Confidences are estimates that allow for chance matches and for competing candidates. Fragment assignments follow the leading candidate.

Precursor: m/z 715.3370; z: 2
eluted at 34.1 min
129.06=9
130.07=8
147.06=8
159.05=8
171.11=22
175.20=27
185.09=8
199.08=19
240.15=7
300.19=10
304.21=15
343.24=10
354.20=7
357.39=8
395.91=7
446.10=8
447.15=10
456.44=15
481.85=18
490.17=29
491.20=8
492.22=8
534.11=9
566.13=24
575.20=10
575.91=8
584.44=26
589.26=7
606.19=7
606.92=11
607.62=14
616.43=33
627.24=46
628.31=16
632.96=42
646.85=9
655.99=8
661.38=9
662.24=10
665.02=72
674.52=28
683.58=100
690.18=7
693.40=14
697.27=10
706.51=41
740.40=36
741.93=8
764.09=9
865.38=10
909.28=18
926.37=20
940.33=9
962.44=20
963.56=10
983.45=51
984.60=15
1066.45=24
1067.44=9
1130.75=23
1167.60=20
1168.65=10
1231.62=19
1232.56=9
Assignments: 175.20 [y1 +R], 304.21 [y2 +E], 490.17 [y3 +W], 627.24 [y4 +H], 740.40 [y5 +L], 926.37 [y6 +W], 983.45 [y7 +G], 1130.75 [y8 +M[+15.9949]], 1231.62 [y9 +T], 616.43 [y9(2+)], 665.02 [y10(2+) +P], 199.08 [b2 +TP], 300.19 [b3 +T], 447.15 [b4 +M[+15.9949]], 690.18 [b6 +GW], 940.33 [b8 +LH], 171.11 [a2], 706.51 [precursor-H2O(2+)], 159.05 [immonium W], 491.20 [y3 isotope], 628.31 [y4 isotope], 984.60 [y7 isotope], 1232.56 [y9 isotope]
Candidate sequences: {"TPTM[+15.9949]GWLHWER": 0.99}
Mods: oxidation on M4
Molecular formula: C65H92N18O17S
Share of listed intensity explained: 47%
Bond coverage: 10 of 10
Protein: Alpha-galactosidase A (GLA, P06280)
Position in protein: 39-49
Residues whose order the peaks leave open: none

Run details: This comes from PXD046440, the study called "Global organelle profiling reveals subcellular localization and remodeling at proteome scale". The study's record names Homo sapiens and Human coronavirus OC43. The study maps the subcellular location of human proteins by immuno-capture of organelles and subcellular structures from HEK293 cells carrying CRISPR-introduced endogenous tags, followed by mass spectrometry. It also profiles how protein localization changes after infection with coronavirus OC43. A centrifugation-based nuclear/organelle/cytosol fractionation complements the immunoprecipitations. Conditions of this sample: strain: HEK293; material: cells. The digesting enzyme was trypsin. The peptide ions were fragmented by HCD; the mass spectrometer was Orbitrap Fusion Lumos. The fragment scans are low resolution (about ±0.5 m/z).